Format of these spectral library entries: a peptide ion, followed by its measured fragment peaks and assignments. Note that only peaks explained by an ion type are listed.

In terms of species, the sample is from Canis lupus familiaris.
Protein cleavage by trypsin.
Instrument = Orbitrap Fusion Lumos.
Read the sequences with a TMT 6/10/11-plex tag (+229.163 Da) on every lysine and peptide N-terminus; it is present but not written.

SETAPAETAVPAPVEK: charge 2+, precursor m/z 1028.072
- 169.097 (69) <internal-AP>
- 230.170 (579) <whole tag>
- 298.140 (120) <internal-PAE>
- 317.201 (130) <b(1)>
- 376.276 (433) <y(1)>
- 399.188 (71) <internal-ETAP>
- 418.251 (118) <a(2)>
- 446.245 (393) <b(2)>
- 470.224 (144) <internal-PAETA>
- 505.318 (229) <y(2)>
- 519.297 (118) <a(3)>
- 547.293 (613) <b(3)>
- 569.293 (54) <internal-PAETAV>
- 590.335 (292) <a(4)>
- 600.318 (133) <b(4)-H2O>
- 618.330 (793) <b(4)>
- 701.440 (882) <y(4)>
- 786.418 (125) <b(6)>
- 869.530 (999) <y(6)>
- 887.469 (80) <a(7)>
- 915.463 (272) <b(7)>
- 968.594 (81) <y(7)>
- 1016.508 (162) <b(8)>
- 1069.536 (106) <b(9)-H2O>
- 1087.549 (339) <b(9)>
- 1186.614 (313) <b(10)>
- 1437.806 (88) <y(12)>
Assignment confidence: very high, 99%

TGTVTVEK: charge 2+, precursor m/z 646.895
- 230.170 (999) <whole tag>
- 303.223 (147) <a(1)>
- 331.218 (181) <b(1)>
- 359.251 (60) <y(1)-NH3>
- 376.276 (491) <y(1)>
- 388.239 (110) <b(2)>
- 461.291 (117) <a(3)>
- 489.287 (372) <b(3)>
- 505.319 (322) <y(2)>
- 560.360 (148) <a(4)>
- 588.356 (303) <b(4)>
- 604.388 (223) <y(3)>
- 637.888 (403) <precursor-H2O^2>
- 671.397 (106) <b(5)-H2O>
- 689.403 (391) <b(5)>
- 705.436 (463) <y(4)>
- 760.475 (101) <a(6)>
- 788.471 (188) <b(6)>
- 804.504 (180) <y(5)>
- 889.523 (56) <a(7)>
- 905.555 (82) <y(6)>
- 917.514 (296) <b(7)>
- 962.573 (336) <y(7)>
Assignment confidence: very high, 99%

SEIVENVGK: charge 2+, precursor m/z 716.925
- 230.171 (999) <whole tag>
- 244.094 (31) <internal-EN>
- 289.207 (93) <a(1)>
- 317.203 (188) <b(1)>
- 343.161 (41) <internal-VEN>
- 376.276 (282) <y(1)>
- 418.251 (226) <a(2)>
- 428.239 (28) <b(2)-H2O>
- 433.298 (571) <y(2)>
- 446.245 (891) <b(2)>
- 531.335 (214) <a(3)>
- 532.366 (243) <y(3)>
- 559.330 (657) <b(3)>
- 629.383 (71) <y(4)-NH3>
- 646.410 (357) <y(4)>
- 658.398 (485) <b(4)>
- 757.441 (80) <y(5)-H2O>
- 759.443 (86) <a(5)>
- 775.453 (433) <y(5)>
- 787.441 (448) <b(5)>
- 873.489 (87) <a(6)>
- 874.520 (390) <y(6)>
- 901.484 (510) <b(6)>
- 972.556 (93) <a(7)>
- 987.605 (192) <y(7)>
- 1000.552 (309) <b(7)>
- 1057.570 (121) <b(8)>
- 1116.647 (130) <y(8)>
Assignment confidence: very high, 99%

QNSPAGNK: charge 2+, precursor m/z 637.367
- 226.118 (47) <internal-PAG>
- 230.170 (800) <whole tag>
- 330.233 (250) <a(1)>
- 358.228 (308) <b(1)>
- 376.276 (227) <y(1)>
- 444.276 (92) <a(2)>
- 472.272 (276) <b(2)>
- 490.319 (67) <y(2)>
- 531.309 (285) <a(3)>
- 547.341 (223) <y(3)>
- 559.304 (442) <b(3)>
- 628.363 (113) <precursor-H2O^2>
- 628.855 (578) <precursor-NH3^2>
- 715.430 (999) <y(5)>
- 727.394 (130) <b(5)>
- 784.420 (90) <b(6)>
- 802.463 (366) <y(6)>
- 898.453 (89) <b(7)>
- 916.499 (352) <y(7)>
Assignment confidence: very high, 99%

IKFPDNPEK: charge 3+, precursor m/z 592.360
- 230.170 (673) <whole tag>
- 301.689 (53) <y(3)^2>
- 343.254 (159) <b(1)>
- 350.760 (214) <b(2)^2>
- 359.252 (42) <y(1)-NH3>
- 376.276 (363) <y(1)>
- 487.309 (40) <y(2)-H2O>
- 505.320 (100) <y(2)>
- 578.843 (59) <b(6)-NH3^2>
- 602.373 (500) <y(3)>
- 699.388 (81) <y(4)-NH3>
- 700.513 (49) <b(2)>
- 819.588 (301) <a(3)>
- 831.443 (76) <y(5)>
- 847.581 (225) <b(3)>
- 928.497 (286) <y(6)>
- 1059.663 (999) <b(5)>
- 1075.564 (89) <y(7)>
- 1173.704 (356) <b(6)>
Assignment confidence: very high, 99%